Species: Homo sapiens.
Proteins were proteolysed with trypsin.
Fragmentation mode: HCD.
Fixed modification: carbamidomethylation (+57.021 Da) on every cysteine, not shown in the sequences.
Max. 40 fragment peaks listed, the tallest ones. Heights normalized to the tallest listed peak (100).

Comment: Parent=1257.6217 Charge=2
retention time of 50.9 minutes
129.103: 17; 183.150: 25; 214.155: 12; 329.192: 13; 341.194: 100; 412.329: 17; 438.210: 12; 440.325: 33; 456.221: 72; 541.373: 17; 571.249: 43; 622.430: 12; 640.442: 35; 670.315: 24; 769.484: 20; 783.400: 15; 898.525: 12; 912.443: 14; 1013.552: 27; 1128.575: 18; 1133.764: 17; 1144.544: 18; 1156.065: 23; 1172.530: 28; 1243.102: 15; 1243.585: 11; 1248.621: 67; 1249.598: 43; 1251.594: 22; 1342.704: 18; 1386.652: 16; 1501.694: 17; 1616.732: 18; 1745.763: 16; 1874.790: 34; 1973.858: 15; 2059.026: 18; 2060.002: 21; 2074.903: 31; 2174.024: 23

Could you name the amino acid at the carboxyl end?
Lysine, symbol K.

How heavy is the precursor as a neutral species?
2513.229 Da, found by subtracting 1.00728 from the m/z and multiplying the difference by 2.

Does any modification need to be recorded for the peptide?
Yes, as follows: deamidation on N19.

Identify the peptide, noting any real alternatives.
KVLVTVEEDDTIMEELVDN(+0.98)HGK
Match probability: 0.99

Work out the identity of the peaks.
129.103: y1-18
341.194: y3
412.329: a4
438.210: y4-18
440.325: b4
456.221: y4
541.373: b5
571.249: y5
622.430: b6-18
640.442: b6
670.315: y6
769.484: b7
783.400: y7
898.525: b8
912.443: y8
1013.552: b9
1128.575: b10
1156.065: b20^2
1172.530: y10
1248.621: precursor-18^2
1342.704: b12
1386.652: y12
1501.694: y13
1616.732: y14
1745.763: y15
1874.790: y16
1973.858: y17
2059.026: b18
2074.903: y18
2174.024: b19